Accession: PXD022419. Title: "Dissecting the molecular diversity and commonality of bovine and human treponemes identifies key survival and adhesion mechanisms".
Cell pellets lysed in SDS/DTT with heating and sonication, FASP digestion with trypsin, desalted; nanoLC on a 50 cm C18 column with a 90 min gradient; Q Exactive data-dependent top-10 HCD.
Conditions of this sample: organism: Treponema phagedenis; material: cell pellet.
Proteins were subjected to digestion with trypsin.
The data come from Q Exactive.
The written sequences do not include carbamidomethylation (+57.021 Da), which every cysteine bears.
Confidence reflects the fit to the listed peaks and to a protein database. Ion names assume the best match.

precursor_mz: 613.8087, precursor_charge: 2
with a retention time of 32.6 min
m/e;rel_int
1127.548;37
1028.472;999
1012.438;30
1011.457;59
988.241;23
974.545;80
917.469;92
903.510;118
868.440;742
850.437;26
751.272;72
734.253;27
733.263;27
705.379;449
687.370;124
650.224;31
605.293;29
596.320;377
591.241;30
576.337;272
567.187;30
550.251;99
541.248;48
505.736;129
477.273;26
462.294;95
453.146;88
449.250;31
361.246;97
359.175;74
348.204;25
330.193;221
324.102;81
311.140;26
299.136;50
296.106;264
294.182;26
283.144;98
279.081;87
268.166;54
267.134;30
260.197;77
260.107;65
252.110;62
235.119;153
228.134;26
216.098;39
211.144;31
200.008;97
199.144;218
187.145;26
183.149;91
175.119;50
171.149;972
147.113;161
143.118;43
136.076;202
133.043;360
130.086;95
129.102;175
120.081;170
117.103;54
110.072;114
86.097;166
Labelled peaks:
  147.113 y1 +K
  260.197 y2 +L
  361.246 y3 +T
  462.294 y4 +T
  576.337 y5 +N
  705.379 y6 +E
  868.440 y7 +Y
  1028.472 y8 +C
  1127.548 y9 +V
  199.144 b2 +VV
  359.175 b3 +C
  129.102 y1-H2O
  130.086 y1-NH3
  687.370 y6-H2O
  850.437 y7-H2O
  1011.457 y8-NH3
  505.736 y8-H2O^2
  171.149 a2
  605.293 p-NH3^2
  216.098 internal NT
  260.107 internal VC
  296.106 internal CY-CO
  324.102 internal CY
  453.146 internal CYE
  567.187 internal CYEN
  86.097 imm(L/I)
  133.043 imm(C(cam))
  136.076 imm(Y)
Rank 1: VVCYENTTLK (high)
Mods: only the fixed ones; Molecular formula: C53H87N13O18S; Monoisotopic mass: 1225.6013 Da; Error: +1.3 ppm; Matched intensity: 70%; Cleavages seen: 9 of 9; Source protein: UDP-N-acetylmuramoyl-tripeptide--D-alanyl-D-alanine ligase (murF, A0A0B7GQD6); Residues whose order the peaks leave open: none